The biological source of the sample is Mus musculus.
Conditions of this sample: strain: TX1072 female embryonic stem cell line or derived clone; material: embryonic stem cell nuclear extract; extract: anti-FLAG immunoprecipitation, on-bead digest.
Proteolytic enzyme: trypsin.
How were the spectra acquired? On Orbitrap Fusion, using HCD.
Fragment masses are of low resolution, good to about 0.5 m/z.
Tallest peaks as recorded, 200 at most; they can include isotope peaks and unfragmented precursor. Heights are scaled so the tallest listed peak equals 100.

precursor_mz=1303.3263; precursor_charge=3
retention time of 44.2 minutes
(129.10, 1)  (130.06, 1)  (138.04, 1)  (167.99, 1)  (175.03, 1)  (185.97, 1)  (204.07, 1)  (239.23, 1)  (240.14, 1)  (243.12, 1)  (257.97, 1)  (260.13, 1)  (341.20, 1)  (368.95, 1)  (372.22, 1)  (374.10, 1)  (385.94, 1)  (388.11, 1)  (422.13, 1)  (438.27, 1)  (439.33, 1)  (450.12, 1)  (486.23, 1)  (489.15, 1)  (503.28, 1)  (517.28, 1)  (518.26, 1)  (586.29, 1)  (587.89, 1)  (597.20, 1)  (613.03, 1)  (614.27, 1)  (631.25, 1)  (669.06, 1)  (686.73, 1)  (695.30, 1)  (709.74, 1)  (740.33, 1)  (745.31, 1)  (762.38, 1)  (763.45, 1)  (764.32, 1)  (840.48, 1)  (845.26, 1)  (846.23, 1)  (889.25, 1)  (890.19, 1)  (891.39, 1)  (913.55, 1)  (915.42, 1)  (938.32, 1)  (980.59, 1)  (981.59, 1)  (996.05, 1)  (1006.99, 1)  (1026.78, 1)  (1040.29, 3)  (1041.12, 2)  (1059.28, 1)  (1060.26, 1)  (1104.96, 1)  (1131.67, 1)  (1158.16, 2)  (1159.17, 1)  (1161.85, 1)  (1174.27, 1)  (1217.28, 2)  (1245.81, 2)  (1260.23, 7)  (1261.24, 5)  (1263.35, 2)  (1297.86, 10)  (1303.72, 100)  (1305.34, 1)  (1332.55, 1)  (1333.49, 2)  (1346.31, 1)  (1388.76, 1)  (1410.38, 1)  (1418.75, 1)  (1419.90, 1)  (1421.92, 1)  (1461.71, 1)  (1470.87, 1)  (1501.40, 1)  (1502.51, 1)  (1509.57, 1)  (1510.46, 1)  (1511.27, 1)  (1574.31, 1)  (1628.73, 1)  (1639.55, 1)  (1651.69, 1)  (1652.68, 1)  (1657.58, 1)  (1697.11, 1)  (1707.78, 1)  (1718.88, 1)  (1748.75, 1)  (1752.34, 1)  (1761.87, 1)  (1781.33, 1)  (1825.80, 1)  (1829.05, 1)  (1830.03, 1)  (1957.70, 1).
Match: MQQENMKPQEQLTLEPYERDHAVVVGVYRPPPK with an M+1 precursor - 65%; else MQQENMKPQ[+0.9840]EQLTLEPYERDHAVVVGVYRPPPK - 10%; else MQQENMKPQEQ[+0.9840]LTLEPYERDHAVVVGVYRPPPK - 5%
Ions assigned for the first candidate: 438.27 y4; 913.55 y8; 1418.75 y13; 1040.29 y18^2; 1104.96 y19^2; 1332.55 y23^2; 1509.57 y26^2; 260.13 b2; 388.11 b3; 517.28 b4; 631.25 b5; 762.38 b6; 129.10 y1-H2O; 740.33 y6-NH3; 243.12 b2-NH3; 614.27 b5-NH3; 745.31 b6-NH3; 518.26 b4 isotope; 1419.90 y13 isotope